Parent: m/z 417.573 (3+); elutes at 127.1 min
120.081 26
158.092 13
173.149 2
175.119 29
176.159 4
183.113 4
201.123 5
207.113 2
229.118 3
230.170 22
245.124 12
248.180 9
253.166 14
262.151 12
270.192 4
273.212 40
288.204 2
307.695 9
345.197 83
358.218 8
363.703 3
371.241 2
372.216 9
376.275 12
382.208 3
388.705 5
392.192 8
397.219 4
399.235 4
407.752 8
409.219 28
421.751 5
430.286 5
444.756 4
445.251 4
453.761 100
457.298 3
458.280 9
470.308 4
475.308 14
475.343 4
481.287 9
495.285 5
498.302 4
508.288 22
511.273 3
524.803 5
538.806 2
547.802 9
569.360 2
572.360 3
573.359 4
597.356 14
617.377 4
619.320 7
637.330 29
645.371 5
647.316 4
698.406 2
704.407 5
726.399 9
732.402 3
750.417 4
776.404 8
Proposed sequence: [TMT6plex]-DLREVFSR
Match probability: 99%
Mods: a TMT 6/10/11-plex tag on the N-terminus
Calculated monoisotopic mass: 1249.6982 Da
Bond coverage: 7 of 7
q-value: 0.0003
Source protein: Transformer-2 protein homolog alpha (TRA2A, Q13595)
Labelled peaks: 175.119 = y1, 262.151 = y2, 409.219 = y3, 508.288 = y4, 637.330 = y5, 397.219 = y6(2+), 453.761 = y7(2+), 345.197 = b1, 458.280 = b2, 307.695 = b3(2+), 372.216 = b4(2+), 421.751 = b5(2+), 495.285 = b6(2+), 158.092 = y1-NH3, 245.124 = y2-NH3, 392.192 = y3-NH3, 619.320 = y5-H2O, 776.404 = y6-NH3, 388.705 = y6-NH3(2+), 444.756 = y7-H2O(2+), 445.251 = y7-NH3(2+), 597.356 = b3-NH3, 726.399 = b4-NH3, 363.703 = b4-NH3(2+), 430.286 = a2, 201.123 = int EV-CO, 229.118 = int EV, 270.192 = int LR, 399.235 = int LRE, 498.302 = int LREV, 120.081 = Imm-F, 230.170 = cleaved tag

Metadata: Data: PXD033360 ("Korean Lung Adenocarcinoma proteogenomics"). Taxonomy: Homo sapiens. Digest: trypsin. The peptide ions were fragmented by HCD; the mass spectrometer was Q Exactive.